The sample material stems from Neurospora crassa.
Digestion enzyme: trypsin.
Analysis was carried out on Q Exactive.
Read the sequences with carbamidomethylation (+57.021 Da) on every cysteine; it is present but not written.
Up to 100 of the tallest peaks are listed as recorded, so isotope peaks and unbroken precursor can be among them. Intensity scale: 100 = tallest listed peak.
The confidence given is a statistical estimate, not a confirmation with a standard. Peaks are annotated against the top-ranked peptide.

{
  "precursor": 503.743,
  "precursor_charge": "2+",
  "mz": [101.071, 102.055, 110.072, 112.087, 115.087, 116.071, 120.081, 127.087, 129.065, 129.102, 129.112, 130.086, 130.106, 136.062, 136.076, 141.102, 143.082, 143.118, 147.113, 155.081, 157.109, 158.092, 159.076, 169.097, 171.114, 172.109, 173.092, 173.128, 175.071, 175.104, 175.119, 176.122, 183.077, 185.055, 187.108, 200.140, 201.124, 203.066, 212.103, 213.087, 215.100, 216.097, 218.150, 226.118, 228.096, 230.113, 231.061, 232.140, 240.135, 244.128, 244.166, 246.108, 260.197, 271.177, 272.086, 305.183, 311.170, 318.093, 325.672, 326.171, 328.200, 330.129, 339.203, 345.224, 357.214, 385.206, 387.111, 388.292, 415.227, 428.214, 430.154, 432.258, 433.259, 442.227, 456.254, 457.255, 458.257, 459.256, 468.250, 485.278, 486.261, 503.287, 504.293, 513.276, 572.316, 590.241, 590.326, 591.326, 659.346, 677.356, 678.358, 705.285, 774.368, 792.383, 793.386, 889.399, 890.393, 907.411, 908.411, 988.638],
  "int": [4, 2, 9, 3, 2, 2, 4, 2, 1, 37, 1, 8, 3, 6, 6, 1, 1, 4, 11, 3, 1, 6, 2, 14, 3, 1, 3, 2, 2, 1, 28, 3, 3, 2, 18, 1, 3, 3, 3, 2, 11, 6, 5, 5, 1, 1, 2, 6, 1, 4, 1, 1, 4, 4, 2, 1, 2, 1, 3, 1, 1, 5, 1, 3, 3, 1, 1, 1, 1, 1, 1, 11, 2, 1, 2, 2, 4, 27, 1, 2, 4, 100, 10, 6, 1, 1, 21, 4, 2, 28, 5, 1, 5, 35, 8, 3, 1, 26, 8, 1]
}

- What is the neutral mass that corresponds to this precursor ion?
  It is 1005.471 Da, since (m/z − 1.00728) × 2 gives that value.

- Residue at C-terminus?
  The residue is arginine (R).

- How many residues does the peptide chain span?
  Residues: 10.

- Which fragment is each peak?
  175.119 [y1], 232.140 [y2], 345.224 [y3], 432.258 [y4], 590.326 [y6], 677.356 [y7], 792.383 [y8], 907.411 [y9], 215.100 [b2], 330.129 [b3], 157.109 [y1-H2O], 158.092 [y1-NH3], 328.200 [y3-NH3], 415.227 [y4-NH3], 485.278 [y5-H2O], 486.261 [y5-NH3], 572.316 [y6-H2O], 659.346 [y7-H2O], 774.368 [y8-H2O], 889.399 [y9-H2O], 187.108 [a2], 143.118 [internal IG-CO], 159.076 [internal SA], 171.114 [internal IG], 173.128 [internal SI-CO], 175.071 [internal SS], 185.055 [internal DS-H2O], 201.124 [internal SI], 203.066 [internal DS], 228.096 [internal SSA-H2O], 231.061 [internal DD], 246.108 [internal SSA], 318.093 [internal DDS], 112.087 [R-NH3 immonium], 129.112 [R immonium], 176.122 [y1 isotope], 433.259 [y4 isotope], 591.326 [y6 isotope], 678.358 [y7 isotope], 793.386 [y8 isotope], 908.411 [y9 isotope]

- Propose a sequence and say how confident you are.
  VDDSSASIGR
Estimated confidence: almost certain, 99%

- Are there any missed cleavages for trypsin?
  It has none.